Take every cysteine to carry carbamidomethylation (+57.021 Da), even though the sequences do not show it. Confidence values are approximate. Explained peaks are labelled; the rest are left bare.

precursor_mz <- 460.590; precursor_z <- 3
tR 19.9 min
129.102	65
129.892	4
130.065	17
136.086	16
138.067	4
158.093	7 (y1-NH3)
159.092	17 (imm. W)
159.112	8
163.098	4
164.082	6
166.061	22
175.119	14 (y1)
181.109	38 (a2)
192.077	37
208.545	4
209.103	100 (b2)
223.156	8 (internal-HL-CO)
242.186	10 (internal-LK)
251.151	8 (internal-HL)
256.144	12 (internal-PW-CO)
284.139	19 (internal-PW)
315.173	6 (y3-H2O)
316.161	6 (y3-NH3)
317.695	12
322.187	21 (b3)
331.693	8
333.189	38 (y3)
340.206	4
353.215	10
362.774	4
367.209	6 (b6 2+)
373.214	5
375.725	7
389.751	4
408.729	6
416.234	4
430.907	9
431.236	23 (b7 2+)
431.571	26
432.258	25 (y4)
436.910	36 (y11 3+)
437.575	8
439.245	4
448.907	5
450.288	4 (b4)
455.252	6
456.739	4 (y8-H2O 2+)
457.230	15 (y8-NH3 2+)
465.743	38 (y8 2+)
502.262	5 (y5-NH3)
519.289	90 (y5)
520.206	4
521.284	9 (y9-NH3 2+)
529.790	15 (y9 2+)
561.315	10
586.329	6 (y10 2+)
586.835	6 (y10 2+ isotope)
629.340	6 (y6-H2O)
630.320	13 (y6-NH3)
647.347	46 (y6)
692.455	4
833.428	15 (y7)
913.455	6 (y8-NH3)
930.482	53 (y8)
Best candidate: AHLKPWQSVGTR
Estimated confidence: near certain, 99%
Alternative assignments: none close
Elemental formula: C62H98N20O16 | Calculated mass: 1378.7470 Da | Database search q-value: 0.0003 | From protein: Fe(3+) dicitrate-binding periplasmic protein FecB (fecB, P15028) | Protein positions: 76-87 | Protein's organism: Escherichia coli | Observed mass: 1378.748 Da | Residues the ladder does not order: G10-T11

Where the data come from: The study covers Escherichia coli and Saccharomyces cerevisiae. Recorded for this sample: material: recombinant Trx-Pol32 RBM (aa 248-264) fusion protein expressed in E. coli; treatment: in vitro kinase reaction with TAP-tagged Cdc7. For digestion, trypsin was used. Measured on Orbitrap Exploris 480 (HCD).